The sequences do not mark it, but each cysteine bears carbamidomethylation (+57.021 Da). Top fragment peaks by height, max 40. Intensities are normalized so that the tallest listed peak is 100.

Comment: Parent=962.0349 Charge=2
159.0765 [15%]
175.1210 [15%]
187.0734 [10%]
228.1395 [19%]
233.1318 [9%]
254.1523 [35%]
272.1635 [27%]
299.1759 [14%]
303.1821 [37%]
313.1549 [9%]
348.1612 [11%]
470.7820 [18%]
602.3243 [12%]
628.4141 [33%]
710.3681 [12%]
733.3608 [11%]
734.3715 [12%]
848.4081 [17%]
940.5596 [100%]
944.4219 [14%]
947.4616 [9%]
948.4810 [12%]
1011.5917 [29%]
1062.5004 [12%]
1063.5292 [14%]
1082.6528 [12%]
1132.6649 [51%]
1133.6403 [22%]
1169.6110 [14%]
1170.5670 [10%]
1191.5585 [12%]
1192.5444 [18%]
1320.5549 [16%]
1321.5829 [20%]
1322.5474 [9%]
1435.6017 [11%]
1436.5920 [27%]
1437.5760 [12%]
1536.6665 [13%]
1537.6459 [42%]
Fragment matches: y7+ 710.37 | y11+ 1132.66 | b3+ +NLA 299.18
Interpretation: NLAYDTLPVLIHGNGPTK
Est. probability: 0.60
Could also be: none of these (0.40)
Precursor neutral mass: 1922.055 Da

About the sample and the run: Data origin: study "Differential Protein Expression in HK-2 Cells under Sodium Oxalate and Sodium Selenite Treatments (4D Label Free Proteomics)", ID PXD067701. The sample originates from Homo sapiens. The sample: strain: HK-2; material: cells; treatment: sodium oxalate. The proteins were cleaved with trypsin. The measurements used Q Exactive as the mass spectrometer and HCD for fragmentation.